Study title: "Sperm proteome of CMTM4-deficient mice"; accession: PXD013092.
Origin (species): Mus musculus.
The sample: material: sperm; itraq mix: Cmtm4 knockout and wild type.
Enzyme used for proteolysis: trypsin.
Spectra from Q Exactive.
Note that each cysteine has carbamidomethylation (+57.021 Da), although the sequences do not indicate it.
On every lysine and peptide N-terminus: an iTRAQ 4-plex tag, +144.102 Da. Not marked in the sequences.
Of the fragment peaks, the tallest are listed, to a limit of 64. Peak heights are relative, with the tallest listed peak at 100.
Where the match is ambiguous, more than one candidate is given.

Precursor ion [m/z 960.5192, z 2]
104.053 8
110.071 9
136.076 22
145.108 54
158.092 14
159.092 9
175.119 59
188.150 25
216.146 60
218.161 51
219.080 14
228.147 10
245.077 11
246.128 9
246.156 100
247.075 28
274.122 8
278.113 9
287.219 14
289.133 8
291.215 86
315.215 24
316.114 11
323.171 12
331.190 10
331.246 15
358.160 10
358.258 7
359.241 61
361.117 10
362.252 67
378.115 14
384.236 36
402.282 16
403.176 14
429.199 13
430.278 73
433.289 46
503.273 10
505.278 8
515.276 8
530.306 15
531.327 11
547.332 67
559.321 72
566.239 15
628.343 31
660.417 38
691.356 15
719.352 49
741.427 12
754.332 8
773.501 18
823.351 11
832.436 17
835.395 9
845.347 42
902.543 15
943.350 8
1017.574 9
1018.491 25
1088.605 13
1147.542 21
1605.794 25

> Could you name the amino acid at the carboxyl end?
Lysine, symbol K.

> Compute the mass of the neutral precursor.
Neutral mass: 1919.024 Da; formula: (m/z − 1.00728) × 2.

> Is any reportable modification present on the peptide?
Modifications to report: none.

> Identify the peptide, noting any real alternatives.
TIAECLADELINAAK, 99%

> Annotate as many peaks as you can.
145.11 whole tag
218.16 a1
245.08 int DE
246.13 int CL-CO
246.16 b1
274.12 int CL
291.22 y1
316.11 int ADE
331.25 a2
358.16 int DEL
359.24 b2
361.12 int AEC
362.25 y2
402.28 a3
429.20 int LADE
430.28 b3
433.29 y3
530.31 y4-NH3
531.33 a4
547.33 y4
559.32 b4
660.42 y5
691.36 a5
719.35 b5
773.50 y6
832.44 b6
902.54 y7
1017.57 y8
1018.49 b8
1088.61 y9
1147.54 b9

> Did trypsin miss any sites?
It has none.